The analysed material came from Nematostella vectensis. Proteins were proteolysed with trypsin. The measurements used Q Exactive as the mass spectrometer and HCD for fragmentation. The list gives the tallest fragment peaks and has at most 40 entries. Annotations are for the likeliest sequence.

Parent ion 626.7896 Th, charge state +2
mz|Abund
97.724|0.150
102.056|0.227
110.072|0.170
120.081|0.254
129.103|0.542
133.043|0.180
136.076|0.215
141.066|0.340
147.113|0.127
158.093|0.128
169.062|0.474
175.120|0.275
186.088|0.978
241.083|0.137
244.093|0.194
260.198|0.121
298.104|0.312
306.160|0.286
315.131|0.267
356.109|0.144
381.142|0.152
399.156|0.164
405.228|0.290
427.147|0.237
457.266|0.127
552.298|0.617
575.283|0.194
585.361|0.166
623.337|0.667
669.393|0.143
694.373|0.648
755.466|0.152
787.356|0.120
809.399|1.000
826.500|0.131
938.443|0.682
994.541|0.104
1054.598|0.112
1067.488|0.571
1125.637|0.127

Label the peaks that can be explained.
809.399 (y7), 186.088 (b2), 938.443 (y8), 623.337 (y5), 694.373 (y6), 552.298 (y4), 1067.488 (y9), 169.062 (b2-NH3), 298.104 (b3-NH3), 405.228 (y3), 306.160 (y2), 175.120 (y1), 315.131 (b3), 120.081 (imm(F)), 427.147 (b4-NH3), 102.056 (imm(E)), 244.093 (int NE), 158.093 (a2)

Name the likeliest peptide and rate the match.
ANEEDAAFVMR, secure

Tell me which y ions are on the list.
y1, y2, y3, y4, y5, y6, y7, y8 and y9.

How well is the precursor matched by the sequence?
Calculated m/z: 626.7850; error: +7.4 ppm.

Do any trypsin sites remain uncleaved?
Missed sites: 0.